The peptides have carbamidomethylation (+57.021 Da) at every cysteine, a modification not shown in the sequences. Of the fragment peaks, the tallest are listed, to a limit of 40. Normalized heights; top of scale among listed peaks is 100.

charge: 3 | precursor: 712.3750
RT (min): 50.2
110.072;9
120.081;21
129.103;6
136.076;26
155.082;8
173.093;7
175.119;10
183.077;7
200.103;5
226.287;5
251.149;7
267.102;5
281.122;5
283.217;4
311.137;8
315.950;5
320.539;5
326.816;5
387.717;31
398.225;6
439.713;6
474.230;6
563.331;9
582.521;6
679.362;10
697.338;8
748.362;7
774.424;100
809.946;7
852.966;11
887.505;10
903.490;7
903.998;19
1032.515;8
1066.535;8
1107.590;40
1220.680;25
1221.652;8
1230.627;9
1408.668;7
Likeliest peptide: EAQTSFLHLGYLPNQLFR at M+1, 90%
Mods: none
Formula: C99H148N26O27
Taxon: Homo sapiens
Assignments:
110.072;9 [immonium H]
120.081;21 [immonium F]
129.103;6 [?]
136.076;26 [immonium Y]
155.082;8 [?]
173.093;7 [a2]
175.119;10 [y1]
183.077;7 [b2-18]
200.103;5 [int(AQ)]
226.287;5 [?]
251.149;7 [int(LH)]
267.102;5 [?]
281.122;5 [?]
283.217;4 [?]
311.137;8 [b3-18]
315.950;5 [?]
320.539;5 [?]
326.816;5 [?]
387.717;31 [y6^2]
398.225;6 [?]
439.713;6 [?]
474.230;6 [?]
563.331;9 [y4]
582.521;6 [?]
679.362;10 [?]
697.338;8 [?]
748.362;7 [?]
774.424;100 [y6]
809.946;7 [?]
852.966;11 [y14^2]
887.505;10 [y7]
903.490;7 [y15^2]
903.998;19 [y15^2 isotope]
1032.515;8 [?]
1066.535;8 [b10-18]
1107.590;40 [y9]
1220.680;25 [y10]
1221.652;8 [?]
1230.627;9 [?]
1408.668;7 [?]

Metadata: The analysed material came from Homo sapiens. Digestion was done with trypsin. MS2 fragmentation method: HCD.